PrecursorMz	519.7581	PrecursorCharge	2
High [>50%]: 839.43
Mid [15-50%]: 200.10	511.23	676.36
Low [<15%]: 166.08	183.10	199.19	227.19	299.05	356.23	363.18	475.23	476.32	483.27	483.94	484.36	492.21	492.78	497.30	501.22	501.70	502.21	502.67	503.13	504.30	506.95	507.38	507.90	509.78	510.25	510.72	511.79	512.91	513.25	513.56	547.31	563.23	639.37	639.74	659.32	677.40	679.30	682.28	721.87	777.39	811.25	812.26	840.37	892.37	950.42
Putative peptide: AQYEAITDK
Certainty: confident, 99%
Mods: none
Calculated mass: 1037.5029 Da
Error: -1.2 ppm
Share of listed intensity explained: 61%
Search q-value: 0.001
Observed mass: 1037.502 Da
Annotated peaks: 476.32 is y4, 547.31 is y5, 839.43 is y7, 484.36 is y8^2+, 200.10 is b2, 492.21 is b4, 563.23 is b5, 777.39 is b7, 892.37 is b8, 183.10 is b2-NH3, 475.23 is b4-NH3, 363.18 is b3 or y3, 676.36 is y6 or b6, 510.72 is precursor-H2O^2+, 840.37 is y7 isotope

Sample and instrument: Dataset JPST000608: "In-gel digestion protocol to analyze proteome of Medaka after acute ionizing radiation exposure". The enzyme used for digestion was trypsin. Fragment masses are of low resolution, good to about 0.5 m/z.